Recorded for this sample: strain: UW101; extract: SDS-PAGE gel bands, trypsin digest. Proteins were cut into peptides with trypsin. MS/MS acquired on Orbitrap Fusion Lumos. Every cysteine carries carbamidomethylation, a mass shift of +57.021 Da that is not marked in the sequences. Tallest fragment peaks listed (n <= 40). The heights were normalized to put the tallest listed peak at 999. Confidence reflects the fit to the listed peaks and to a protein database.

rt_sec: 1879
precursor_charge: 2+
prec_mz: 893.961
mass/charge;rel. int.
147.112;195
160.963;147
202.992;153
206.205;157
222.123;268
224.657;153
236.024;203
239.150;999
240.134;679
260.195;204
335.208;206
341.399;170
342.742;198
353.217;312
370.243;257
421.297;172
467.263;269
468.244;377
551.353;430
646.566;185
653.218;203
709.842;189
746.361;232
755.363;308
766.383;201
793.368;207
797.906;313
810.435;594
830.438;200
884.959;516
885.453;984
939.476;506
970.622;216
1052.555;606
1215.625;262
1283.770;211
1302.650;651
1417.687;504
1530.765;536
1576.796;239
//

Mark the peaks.
147.112,y1
260.195,y2
551.353,y4
810.435,y7
939.476,y8
1052.555,y9
1215.625,y10
1302.650,y11
1417.687,y12
1530.765,y13
370.243,b3
239.150,b2-18
240.134,b2-17
353.217,b3-17
467.263,b4-18
468.244,b4-17
830.438,b7-18
755.363,b13-18^2+
884.959,p-18^2+
885.453,p-17^2+

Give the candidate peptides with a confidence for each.
QKLDSYLEGSDKYIK
Estimated probability: 99%
Competing matches: none close

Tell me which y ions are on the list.
y1, y2, y4, y7, y8, y9, y10, y11, y12 and y13.